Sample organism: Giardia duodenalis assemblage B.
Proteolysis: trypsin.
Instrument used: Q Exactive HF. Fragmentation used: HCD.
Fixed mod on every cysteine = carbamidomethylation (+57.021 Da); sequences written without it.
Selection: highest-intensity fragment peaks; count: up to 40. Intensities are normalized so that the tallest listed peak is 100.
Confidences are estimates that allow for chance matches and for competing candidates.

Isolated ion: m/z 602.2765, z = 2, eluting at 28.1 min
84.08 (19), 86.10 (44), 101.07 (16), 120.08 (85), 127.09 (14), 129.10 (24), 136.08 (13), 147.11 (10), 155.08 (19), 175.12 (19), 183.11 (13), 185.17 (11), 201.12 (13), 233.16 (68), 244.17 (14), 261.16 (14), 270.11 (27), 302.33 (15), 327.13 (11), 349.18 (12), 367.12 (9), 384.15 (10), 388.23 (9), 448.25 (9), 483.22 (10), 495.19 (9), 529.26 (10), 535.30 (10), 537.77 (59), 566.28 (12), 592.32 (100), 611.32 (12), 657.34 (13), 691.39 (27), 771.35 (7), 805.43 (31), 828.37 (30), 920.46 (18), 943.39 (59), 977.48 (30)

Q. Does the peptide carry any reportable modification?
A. None to report.

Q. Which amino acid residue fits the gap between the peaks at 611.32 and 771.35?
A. The gap is 160.03, which matches cysteine (C) with carbamidomethylation, residue mass 160.03.

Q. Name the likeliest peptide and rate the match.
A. FLDGCYVSSR [99%]

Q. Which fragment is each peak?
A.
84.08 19 ?
86.10 44 immonium L/I
101.07 16 ?
120.08 85 immonium F
127.09 14 ?
129.10 24 ?
136.08 13 immonium Y
147.11 10 ?
155.08 19 ?
175.12 19 y_1
183.11 13 ?
185.17 11 ?
201.12 13 ?
233.16 68 a_2
244.17 14 ?
261.16 14 b_2
270.11 27 ?
302.33 15 ?
327.13 11 ?
349.18 12 y_3
367.12 9 ?
384.15 10 ?
388.23 9 ?
448.25 9 y_4
483.22 10 ?
495.19 9 ?
529.26 10 ?
535.30 10 ?
537.77 59 ?
566.28 12 ?
592.32 100 ?
611.32 12 y_5
657.34 13 ?
691.39 27 ?
771.35 7 y_6
805.43 31 ?
828.37 30 y_7
920.46 18 ?
943.39 59 y_8
977.48 30 ?
Further peaks fit a co-eluting peptide: AGPGDNVGFNVR, charge 2, m/z 601.80; its peaks: 388.23 y_3; 535.30 y_4; 592.32 y_5; 691.39 y_6; 805.43 y_7; 920.46 y_8; 977.48 y_9